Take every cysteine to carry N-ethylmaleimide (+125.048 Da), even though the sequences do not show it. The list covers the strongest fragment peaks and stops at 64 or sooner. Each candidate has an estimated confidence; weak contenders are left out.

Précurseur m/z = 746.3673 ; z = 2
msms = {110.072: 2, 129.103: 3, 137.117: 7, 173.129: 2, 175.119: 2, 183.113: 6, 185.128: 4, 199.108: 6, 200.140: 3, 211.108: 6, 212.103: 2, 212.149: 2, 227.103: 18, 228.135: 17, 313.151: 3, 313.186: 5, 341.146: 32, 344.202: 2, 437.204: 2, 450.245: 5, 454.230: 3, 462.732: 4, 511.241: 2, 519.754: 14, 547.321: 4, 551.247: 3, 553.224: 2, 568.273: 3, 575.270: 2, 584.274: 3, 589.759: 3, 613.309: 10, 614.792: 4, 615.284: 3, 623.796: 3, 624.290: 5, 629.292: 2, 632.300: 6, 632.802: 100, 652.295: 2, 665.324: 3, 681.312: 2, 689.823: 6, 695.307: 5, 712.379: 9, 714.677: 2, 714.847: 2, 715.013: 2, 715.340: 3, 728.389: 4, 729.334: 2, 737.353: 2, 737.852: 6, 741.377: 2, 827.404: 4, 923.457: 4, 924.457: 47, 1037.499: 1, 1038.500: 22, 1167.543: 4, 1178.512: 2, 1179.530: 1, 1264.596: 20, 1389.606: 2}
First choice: LNPENPDVYHQR[Label:13C(6)15N(4)] (confidence 0.99)
Mods: a heavy SILAC label on R12
Theoretical neutral mass: 1490.7142 Da
Explained intensity: 83%
Protein match: RE66761p (Tom70, Q8MT29)
Residues: 363-374
Observed mass: 1490.720 Da
Residues whose order the peaks leave open: none
Assigned peaks: immonium H = 110.07 | y1 = 185.13 | PE-CO internal = 199.11 | a2 = 200.14 | b2-NH3 = 211.11 | NP internal = 212.10 | PE internal = 227.10 | b2 = 228.14 | y2 = 313.19 | NPE internal = 341.15 | b4-NH3 = 437.20 | y3 = 450.25 | b4 = 454.23 | y7(2+) = 462.73 | y8-NH3(2+) = 511.24 | y8(2+) = 519.75 | b5-NH3 = 551.25 | PENPD internal = 553.22 | b5 = 568.27 | y9-H2O(2+) = 575.27 | y9(2+) = 584.27 | y4 = 613.31 | y10-H2O(2+) = 623.80 | y10-NH3(2+) = 624.29 | y10(2+) = 632.80 | PENPDV internal = 652.30 | b6 = 665.32 | y11-NH3(2+) = 681.31 | y11(2+) = 689.82 | y5 = 712.38 | precursor-H2O(2+) = 737.35 | precursor-NH3(2+) = 737.85 | y6 = 827.40 | y7 = 924.46 | y8 = 1038.50 | y9 = 1167.54 | y10 = 1264.60

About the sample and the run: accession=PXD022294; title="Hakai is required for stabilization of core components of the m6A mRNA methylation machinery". Sampled organism(s): Drosophila melanogaster. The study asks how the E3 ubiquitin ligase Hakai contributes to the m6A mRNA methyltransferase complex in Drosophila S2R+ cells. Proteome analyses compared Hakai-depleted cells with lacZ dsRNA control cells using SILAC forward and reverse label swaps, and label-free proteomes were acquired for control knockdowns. Recorded for this sample: strain: S2R+; material: cells; silac mix: Hakai knockdown (heavy) vs lacZ control knockdown (light), forward. Proteins were cut into peptides with trypsin. Instrument used: Q Exactive Plus. Fragmentation used: HCD.